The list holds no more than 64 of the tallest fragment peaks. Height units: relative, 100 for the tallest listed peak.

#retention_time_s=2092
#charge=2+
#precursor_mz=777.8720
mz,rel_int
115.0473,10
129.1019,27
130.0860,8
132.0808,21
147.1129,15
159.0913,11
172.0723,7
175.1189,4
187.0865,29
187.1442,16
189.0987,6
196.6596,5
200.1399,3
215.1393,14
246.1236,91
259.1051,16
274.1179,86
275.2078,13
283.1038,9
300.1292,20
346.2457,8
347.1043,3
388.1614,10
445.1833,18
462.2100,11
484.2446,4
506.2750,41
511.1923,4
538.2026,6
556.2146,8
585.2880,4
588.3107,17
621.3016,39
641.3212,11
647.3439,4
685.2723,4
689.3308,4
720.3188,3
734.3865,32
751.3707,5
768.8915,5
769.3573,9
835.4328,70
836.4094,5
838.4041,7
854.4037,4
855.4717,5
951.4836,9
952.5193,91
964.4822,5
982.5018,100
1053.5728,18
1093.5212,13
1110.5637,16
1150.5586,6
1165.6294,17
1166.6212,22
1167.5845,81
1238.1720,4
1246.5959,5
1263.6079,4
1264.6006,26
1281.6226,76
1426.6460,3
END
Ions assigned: 147.1129 [y1 +K] | 275.2078 [y2 +K] | 346.2457 [y3 +A] | 506.2750 [y4 +C[Carbamidomethyl]] | 621.3016 [y5 +D] | 734.3865 [y6 +I] | 835.4328 [y7 +T] | 982.5018 [y8 +F] | 1110.5637 [y9 +Q] | 1167.5845 [y10 +G] | 1281.6226 [y11 +N] | 641.3212 [y11²⁺] | 274.1179 [b2 +SW] | 388.1614 [b3 +N] | 445.1833 [b4 +G] | 129.1019 [y1-H2O] | 130.0860 [y1-NH3] | 964.4822 [y8-H2O] | 1150.5586 [y10-NH3] | 1263.6079 [y11-H2O] | 1264.6006 [y11-NH3] | 556.2146 [b5-NH3] | 246.1236 [a2] | 769.3573 [precursor-NH3²⁺] | 172.0723 [int. NG] | 187.1442 [int. TI-CO] | 200.1399 [int. AK] | 215.1393 [int. TI] | 300.1292 [int. NGQ] | 347.1043 [int. DC[Carbamidomethyl]A] | 159.0913 [imm. W]
Sequences that fit:
- SWNGQFTIDC[Carbamidomethyl]AKK (very strong)
Mods: carbamidomethylation on C10
Chemical formula: C68H103N19O21S
Error: -0.1 ppm
Intensity explained: 70%
Backbone bonds with an ion: 11 of 12
From protein: Peptidase A1 domain-containing protein (SMACR_03712, A0A8S8ZYK3)
Location: 309-321
Observed mass: 1553.729 Da

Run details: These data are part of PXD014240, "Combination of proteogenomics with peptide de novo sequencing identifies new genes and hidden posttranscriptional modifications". This sample is of Sordaria macrospora origin. Enzyme used for proteolysis: trypsin.